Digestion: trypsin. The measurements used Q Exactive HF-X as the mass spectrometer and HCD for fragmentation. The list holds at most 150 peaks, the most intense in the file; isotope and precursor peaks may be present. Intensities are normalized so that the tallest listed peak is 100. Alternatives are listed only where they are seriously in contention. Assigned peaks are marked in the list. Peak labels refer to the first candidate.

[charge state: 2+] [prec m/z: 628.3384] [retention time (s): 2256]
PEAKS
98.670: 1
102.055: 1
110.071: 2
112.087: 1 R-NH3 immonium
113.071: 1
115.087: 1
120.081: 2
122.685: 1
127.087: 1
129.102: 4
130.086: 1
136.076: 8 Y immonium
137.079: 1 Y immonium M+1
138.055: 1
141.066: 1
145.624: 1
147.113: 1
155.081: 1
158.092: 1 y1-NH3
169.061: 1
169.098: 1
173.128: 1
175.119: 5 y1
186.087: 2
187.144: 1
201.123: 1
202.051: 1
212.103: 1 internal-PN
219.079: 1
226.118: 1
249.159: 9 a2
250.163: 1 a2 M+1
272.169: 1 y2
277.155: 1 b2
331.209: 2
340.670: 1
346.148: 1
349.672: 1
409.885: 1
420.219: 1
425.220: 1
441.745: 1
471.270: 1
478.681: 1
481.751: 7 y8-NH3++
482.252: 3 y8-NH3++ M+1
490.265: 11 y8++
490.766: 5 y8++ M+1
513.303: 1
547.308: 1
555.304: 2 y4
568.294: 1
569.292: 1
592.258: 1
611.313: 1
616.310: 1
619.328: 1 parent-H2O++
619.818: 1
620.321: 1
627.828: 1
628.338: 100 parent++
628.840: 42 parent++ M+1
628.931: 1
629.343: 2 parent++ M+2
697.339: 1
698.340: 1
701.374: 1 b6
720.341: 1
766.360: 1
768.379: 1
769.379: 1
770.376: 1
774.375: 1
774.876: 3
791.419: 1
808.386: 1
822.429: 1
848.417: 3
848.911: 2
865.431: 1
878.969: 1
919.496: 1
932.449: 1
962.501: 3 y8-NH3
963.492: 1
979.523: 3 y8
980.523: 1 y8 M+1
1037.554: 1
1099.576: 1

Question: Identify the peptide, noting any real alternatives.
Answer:
  YIPNGRPWPR | 0.95